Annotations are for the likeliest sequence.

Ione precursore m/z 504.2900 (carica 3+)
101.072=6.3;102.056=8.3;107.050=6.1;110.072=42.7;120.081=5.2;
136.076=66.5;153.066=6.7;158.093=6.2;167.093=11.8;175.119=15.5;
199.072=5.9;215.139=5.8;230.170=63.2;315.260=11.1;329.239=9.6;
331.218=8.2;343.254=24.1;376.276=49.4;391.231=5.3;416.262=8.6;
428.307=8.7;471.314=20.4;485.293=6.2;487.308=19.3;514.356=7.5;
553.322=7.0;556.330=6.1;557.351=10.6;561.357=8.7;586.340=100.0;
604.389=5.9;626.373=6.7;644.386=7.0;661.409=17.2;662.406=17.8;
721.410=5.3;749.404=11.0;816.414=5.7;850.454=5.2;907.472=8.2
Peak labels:
b_3	586.340
imm Y	136.076
whole tag	230.170
y_1	376.276
b_1	343.254
b_2	471.314
y_2-H2O	487.308
y_4	661.409
a_1	315.260
b_4	749.404
imm E	102.056
b_6	907.472
y_4-NH3	644.386
imm Q	101.072
y_3	604.389
a_4	721.410
b_5	850.454
Peptide candidates:
- [TMT6plex]-LQDYTGVEK[TMT6plex] (confidence 0.99)
Mods: a TMT 6/10/11-plex tag on the N-terminus and a TMT 6/10/11-plex tag on K9 | Molecular formula: C62[13C]8H113N13[15N]2O21 | Calculated mass: 1509.8445 Da | Share of listed intensity explained: 66% | Cleavages seen: 7 of 8 | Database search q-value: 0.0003 | Protein: Titin (Ttn, A2ASS6) | Species: Mus musculus

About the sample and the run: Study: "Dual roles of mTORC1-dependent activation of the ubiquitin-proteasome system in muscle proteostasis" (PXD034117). Organism of origin: Mus musculus. Experimental condition: material: skeletal muscle. The protease used was trypsin. The spectra were recorded on Q Exactive HF.